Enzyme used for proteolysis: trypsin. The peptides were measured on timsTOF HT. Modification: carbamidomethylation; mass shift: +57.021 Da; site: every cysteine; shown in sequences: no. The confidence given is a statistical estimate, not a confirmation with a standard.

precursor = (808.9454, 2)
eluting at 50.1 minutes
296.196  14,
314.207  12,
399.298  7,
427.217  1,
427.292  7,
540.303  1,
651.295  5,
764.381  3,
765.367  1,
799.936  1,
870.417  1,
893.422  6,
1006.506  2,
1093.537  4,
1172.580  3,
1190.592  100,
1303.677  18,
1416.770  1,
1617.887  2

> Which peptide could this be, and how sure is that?
* ISILPSLQ(deam)LSQDSSK - fairly confident

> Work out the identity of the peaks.
296.196  b3-H2O
314.207  b3
399.298  a4
427.217  internal PSLQ(deam)
427.292  b4
540.303  internal PSLQ(deam)L
651.295  y6
764.381  y7
799.936  p-H2O++
893.422  y8
1006.506  y9
1093.537  y10
1172.580  y11-H2O
1190.592  y11
1303.677  y12
1416.770  y13

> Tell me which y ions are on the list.
y6, y7, y8, y9, y10, y11, y12 and y13.

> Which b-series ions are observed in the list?
b3 and b4.

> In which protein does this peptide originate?
Uncharacterized protein (D1631_02835, A0A3M7TBQ4), residues 384 to 398 (shared; other genes: 1).

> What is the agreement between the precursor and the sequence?
The calculated m/z is 808.9407, so the error is +5.8 ppm.